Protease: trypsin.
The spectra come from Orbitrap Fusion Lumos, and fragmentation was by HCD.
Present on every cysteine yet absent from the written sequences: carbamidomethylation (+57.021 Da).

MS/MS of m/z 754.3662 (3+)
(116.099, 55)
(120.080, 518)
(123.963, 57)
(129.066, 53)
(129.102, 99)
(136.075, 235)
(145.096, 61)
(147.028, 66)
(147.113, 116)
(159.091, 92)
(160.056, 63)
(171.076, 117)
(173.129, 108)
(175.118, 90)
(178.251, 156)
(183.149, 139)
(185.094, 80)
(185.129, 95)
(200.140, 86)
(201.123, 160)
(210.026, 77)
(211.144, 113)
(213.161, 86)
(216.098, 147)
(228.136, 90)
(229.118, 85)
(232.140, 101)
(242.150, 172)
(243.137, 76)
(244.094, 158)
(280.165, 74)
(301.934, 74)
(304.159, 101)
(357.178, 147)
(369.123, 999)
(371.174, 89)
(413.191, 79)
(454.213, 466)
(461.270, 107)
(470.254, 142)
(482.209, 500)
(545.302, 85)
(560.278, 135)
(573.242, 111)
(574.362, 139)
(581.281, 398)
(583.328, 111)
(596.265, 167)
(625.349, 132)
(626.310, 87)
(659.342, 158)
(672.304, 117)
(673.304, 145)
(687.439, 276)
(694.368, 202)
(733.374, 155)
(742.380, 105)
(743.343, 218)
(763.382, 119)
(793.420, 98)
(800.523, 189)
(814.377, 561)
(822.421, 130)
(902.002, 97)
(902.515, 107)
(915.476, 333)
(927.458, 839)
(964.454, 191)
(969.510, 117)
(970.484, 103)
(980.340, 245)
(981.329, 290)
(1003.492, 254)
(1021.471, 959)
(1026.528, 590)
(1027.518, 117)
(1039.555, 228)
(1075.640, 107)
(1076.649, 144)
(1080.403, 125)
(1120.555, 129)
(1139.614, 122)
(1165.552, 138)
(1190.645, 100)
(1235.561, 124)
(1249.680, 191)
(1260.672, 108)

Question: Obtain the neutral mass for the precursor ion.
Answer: First m/z − 1.00728, then × 3: 2260.077 Da.

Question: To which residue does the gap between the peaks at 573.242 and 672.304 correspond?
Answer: The difference is 99.062, which corresponds to valine (V), residue mass 99.068.

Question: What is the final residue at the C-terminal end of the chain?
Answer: It is arginine (R).

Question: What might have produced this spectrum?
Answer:
* SDPLCVLLQDVGGGSW(+31.99)AELGR (prob. 90%)

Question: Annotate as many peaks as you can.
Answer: [(159.09, "immonium W"), (175.12, "y1+"), (232.14, "y2+"), (357.18, "int. LQD"), (371.17, "int. PLC"), (454.21, "y8++"), (545.30, "y5+"), (573.24, "b5+"), (583.33, "int. PLCVL"), (672.30, "b6+"), (673.30, "y13-H2O++"), (763.38, "y6+"), (964.45, "y9+"), (1021.47, "y10+"), (1026.53, "b9+"), (1120.56, "y11+"), (1235.56, "y12+")]

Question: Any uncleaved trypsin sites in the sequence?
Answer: None were missed.

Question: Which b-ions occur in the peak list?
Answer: b5, b6 and b9.